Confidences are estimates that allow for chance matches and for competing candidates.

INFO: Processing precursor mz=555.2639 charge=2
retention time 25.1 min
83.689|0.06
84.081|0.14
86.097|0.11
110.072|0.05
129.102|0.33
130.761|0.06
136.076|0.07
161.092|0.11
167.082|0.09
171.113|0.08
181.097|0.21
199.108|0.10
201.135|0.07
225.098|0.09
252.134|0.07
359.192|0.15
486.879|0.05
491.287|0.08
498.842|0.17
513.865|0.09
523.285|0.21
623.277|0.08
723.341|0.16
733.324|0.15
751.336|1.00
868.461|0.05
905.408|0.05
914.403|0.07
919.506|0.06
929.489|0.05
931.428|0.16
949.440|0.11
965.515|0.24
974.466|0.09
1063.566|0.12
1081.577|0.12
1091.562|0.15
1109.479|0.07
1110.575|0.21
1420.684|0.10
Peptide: TRDYSQPTAA
Certainty: high
Could also be: none found
Theoretical neutral mass: 1108.5149 Da | Error: -1.5 ppm | Intensity explained: 37% | Bonds covered: 3 of 9 | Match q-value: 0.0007 | Source protein: Lysosome-associated membrane glycoprotein 3 (LAMP3, Q9UQV4) | Taxon: Homo sapiens | Observed mass: 1108.513 Da | Residues the ladder does not order: T1-S5, P7-T8
Assigned peaks: 751.336 (b6); 723.341 (a6); 931.428 (b8-H2O); 359.192 (y4); 733.324 (b6-H2O); 161.092 (y2); 949.440 (b8); 623.277 (b5); 136.076 (Imm-Y)

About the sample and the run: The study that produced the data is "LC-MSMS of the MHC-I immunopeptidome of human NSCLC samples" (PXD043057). Sample species: Homo sapiens. Conditions of this sample: material: lung tumor tissue; clinical group: non-small cell lung carcinoma; extract: MHC class I immunoprecipitation (W6/32), eluted peptides. The peptides were not produced by a protease digestion step. MS/MS acquired on orbitrap.